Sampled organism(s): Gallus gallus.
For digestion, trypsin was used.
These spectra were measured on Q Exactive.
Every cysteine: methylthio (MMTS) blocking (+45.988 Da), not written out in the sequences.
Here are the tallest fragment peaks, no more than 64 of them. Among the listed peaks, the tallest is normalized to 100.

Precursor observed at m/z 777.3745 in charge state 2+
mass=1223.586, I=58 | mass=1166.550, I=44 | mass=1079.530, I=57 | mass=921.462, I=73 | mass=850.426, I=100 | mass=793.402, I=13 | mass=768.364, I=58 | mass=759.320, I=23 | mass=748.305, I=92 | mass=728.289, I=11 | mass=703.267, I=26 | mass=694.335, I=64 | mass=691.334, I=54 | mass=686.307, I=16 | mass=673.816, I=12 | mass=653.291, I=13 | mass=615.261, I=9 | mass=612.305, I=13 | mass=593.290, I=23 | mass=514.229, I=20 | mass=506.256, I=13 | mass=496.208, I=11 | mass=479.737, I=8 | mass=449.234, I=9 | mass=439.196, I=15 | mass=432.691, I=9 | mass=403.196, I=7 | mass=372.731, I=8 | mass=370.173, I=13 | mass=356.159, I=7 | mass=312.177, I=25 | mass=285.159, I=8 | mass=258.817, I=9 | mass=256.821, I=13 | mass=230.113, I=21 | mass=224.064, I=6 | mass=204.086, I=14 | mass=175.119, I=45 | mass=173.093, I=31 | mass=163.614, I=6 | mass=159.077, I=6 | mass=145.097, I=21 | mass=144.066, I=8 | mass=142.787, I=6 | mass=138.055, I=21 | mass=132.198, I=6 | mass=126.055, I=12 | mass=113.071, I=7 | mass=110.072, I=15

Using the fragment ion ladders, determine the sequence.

Converting the precursor at m/z 777.3745 (2+) to neutral mass gives 1552.734 Da.

Stepping through the y ions from the C-terminus, beginning from water plus a proton (19.018):
y1 175.119: +156.101 = R
y2 312.177: +137.058 = H
y3 449.234: +137.057 = H
y4 506.256: +57.022 = G
y5 593.290: +87.034 = S
y6 694.335: +101.045 = T
y7 793.402: +99.067 = V
y8 850.426: +57.024 = G
y9 921.462: +71.036 = A
y11 1079.530: +158.068 = a gap consistent with A + S, or G + T
y12 1166.550: +87.020 = S
y13 1223.586: +57.036 = G
Beyond the last y ion, up to the whole peptide (MH+): 330.16 = unidentified residues

b ions, from the N-terminus, starting at a proton (1.007):
b2 173.093: +172.086 = a gap consistent with A + T
b3 230.113: +57.020 = G

Across the two ladders, b 230.113 to the complement of y 1223.586: 101.05 = T

Result: [172.086 Da]GTGS[158.068 Da]AGVTSGHHR, incomplete where a mass is shown.

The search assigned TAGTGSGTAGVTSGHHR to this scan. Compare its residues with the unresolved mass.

172.086 Da is TA, whose residues add up to 172.085.
158.068 Da is GT, whose residues add up to 158.069.
Calculated mass 1552.734 Da; observed 1552.734 Da.

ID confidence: 0.99
Explained peaks:
110.072,imm. H
145.097,a2
159.077,internal GT
173.093,b2
175.119,y1
230.113,b3
312.177,y2
370.173,b5-H2O
449.234,y3
506.256,y4
514.229,b7-H2O
593.290,y5
686.307,b9-H2O
691.334,y15++
694.335,y6
768.364,p-H2O++
793.402,y7
850.426,y8
921.462,y9
1079.530,y11
1166.550,y12
1223.586,y13